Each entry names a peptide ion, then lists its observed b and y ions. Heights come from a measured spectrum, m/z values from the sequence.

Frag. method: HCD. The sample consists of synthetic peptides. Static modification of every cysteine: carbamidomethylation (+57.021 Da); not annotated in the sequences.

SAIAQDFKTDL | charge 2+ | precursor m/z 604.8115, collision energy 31
```
> [132.10, 0.140] [y(1)]
> [159.08, 0.450] [b(2)]
> [247.13, 0.110] [y(2)]
> [272.16, 0.800] [b(3)]
> [343.20, 0.200] [b(4)]
> [348.18, 0.040] [y(3)]
> [433.72, 0.080] [y(7)^2+]
> [469.23, 0.030] [y(8)^2+]
> [476.27, 0.360] [y(4)]
> [586.28, 0.050] [b(6)]
> [623.34, 0.350] [y(5)]
> [738.37, 0.510] [y(6)]
> [866.43, 0.370] [y(7)]
> [937.46, 1.000] [y(8)]
> [962.49, 0.060] [b(9)]
> [1050.55, 0.140] [y(9)]
> [1077.52, 0.090] [b(10)]
```

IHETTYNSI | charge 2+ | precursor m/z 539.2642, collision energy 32
```
> [110.07, 0.130] [immonium H]
> [132.10, 0.670] [y(1)]
> [219.13, 1.000] [y(2)]
> [251.15, 0.870] [b(2)]
> [333.18, 0.050] [y(3)]
> [380.19, 0.630] [b(3)]
> [430.20, 0.030] [b(7)^2+]
> [473.72, 0.240] [b(8)^2+]
> [481.24, 0.260] [b(4)]
> [496.24, 0.010] [y(4)]
> [582.29, 0.550] [b(5)]
> [745.35, 0.590] [b(6)]
> [859.39, 0.530] [b(7)]
> [946.43, 0.210] [b(8)]
```

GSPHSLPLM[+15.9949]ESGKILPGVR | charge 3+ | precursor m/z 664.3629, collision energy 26
```
> [379.17, 0.250] [b(4)]
> [428.26, 0.250] [y(4)]
> [463.79, 0.125] [y(9)^2+]
> [541.35, 0.125] [y(5)]
> [579.29, 0.250] [b(6)]
> [706.90, 1.000] [y(13)^2+]
> [763.44, 0.500] [y(14)^2+]
> [806.96, 1.000] [y(15)^2+]
> [875.49, 0.500] [y(16)^2+]
```

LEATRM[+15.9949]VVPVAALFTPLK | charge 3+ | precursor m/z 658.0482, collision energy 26
```
> [147.11, 0.020] [y(1)]
> [243.13, 0.120] [b(2)]
> [314.17, 0.010] [b(3)]
> [357.25, 0.080] [y(3)]
> [359.68, 0.080] [b(6)^2+]
> [409.22, 0.420] [b(7)^2+]
> [458.30, 0.060] [y(4)]
> [458.75, 0.260] [b(8)^2+]
> [507.28, 0.150] [b(9)^2+]
> [528.83, 0.510] [y(10)^2+]
> [556.81, 0.040] [b(10)^2+]
> [571.32, 0.020] [b(5)]
> [592.33, 0.050] [b(11)^2+]
> [605.37, 0.160] [y(5)]
> [627.85, 0.060] [b(12)^2+]
> [789.49, 0.180] [y(7)]
> [817.42, 0.240] [b(7)]
> [860.52, 0.330] [y(8)]
> [865.51, 0.110] [y(16)^2+]
> [916.49, 0.590] [b(8)]
> [930.03, 0.040] [y(17)^2+]
> [959.59, 0.080] [y(9)]
> [1056.65, 1.000] [y(10)]
> [1112.61, 0.020] [b(10)]
> [1155.71, 0.010] [y(11)]
```

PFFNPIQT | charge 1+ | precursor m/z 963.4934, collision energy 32
```
> [245.13, 0.610] [b(2)]
> [248.12, 0.340] [y(2)]
> [392.20, 0.460] [b(3)]
> [458.26, 0.640] [y(4)]
> [506.24, 1.000] [b(4)]
> [572.30, 0.140] [y(5)]
> [603.29, 0.470] [b(5)]
> [716.38, 0.210] [b(6)]
> [844.44, 0.100] [b(7)]
```

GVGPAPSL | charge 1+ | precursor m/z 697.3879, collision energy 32
```
> [157.10, 0.030] [b(2)]
> [214.12, 0.020] [b(3)]
> [219.13, 0.060] [y(2)]
> [311.17, 0.020] [b(4)]
> [316.19, 1.000] [y(3)]
> [382.21, 0.180] [b(5)]
> [387.22, 0.040] [y(4)]
> [479.26, 0.030] [b(6)]
> [484.28, 0.070] [y(5)]
> [541.30, 0.150] [y(6)]
> [566.29, 0.030] [b(7)]
```

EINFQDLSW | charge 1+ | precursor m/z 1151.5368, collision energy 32
```
> [205.10, 0.143] [y(1)]
> [243.13, 0.175] [b(2)]
> [292.13, 0.222] [y(2)]
> [357.18, 1.000] [b(3)]
> [504.25, 0.444] [b(4)]
> [632.30, 0.159] [b(5)]
> [747.33, 0.302] [b(6)]
```